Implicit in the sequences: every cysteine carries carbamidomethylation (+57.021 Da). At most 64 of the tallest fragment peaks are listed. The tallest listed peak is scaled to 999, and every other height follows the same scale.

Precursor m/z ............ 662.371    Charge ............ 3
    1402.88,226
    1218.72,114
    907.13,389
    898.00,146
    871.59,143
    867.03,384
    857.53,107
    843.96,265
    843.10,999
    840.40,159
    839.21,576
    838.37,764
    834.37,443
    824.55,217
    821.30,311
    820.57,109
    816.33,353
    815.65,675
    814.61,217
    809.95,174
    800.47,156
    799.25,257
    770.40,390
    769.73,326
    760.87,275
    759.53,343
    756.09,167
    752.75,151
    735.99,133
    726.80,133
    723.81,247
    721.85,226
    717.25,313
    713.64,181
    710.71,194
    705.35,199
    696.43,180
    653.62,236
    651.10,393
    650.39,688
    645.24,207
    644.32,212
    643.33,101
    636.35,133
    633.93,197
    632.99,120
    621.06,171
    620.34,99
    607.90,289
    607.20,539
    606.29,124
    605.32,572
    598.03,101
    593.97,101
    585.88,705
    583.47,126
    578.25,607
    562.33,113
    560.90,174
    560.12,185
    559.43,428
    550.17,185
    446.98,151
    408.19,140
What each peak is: 560.12 is y5, 643.33 is y11++, 843.10 is y15++, 907.13 is y16++ +K, 605.32 is y16+++, 713.64 is b13++, 770.40 is b14++ +I, 838.37 is b15++ +H, 559.43 is b15+++, 867.03 is b16++ +G, 408.19 is b8++ or y7++, 585.88 is y10++ or b11++, 815.65 is y7 or b8
Assignment: ATKSQIADLLERVIHGSF (very high)
Modified residues: none
Elemental formula: C88H145N25O27
Calculated mass: 1984.0742 Da
Matched intensity: 33%
Organism: Trichococcus patagoniensis

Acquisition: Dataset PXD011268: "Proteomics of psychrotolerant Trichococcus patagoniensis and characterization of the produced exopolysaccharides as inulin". The sample originates from Trichococcus patagoniensis. The proteins had been digested by trypsin. Instrument and fragmentation method: LTQ Orbitrap, CID. The fragment scans are low resolution (about ±0.5 m/z).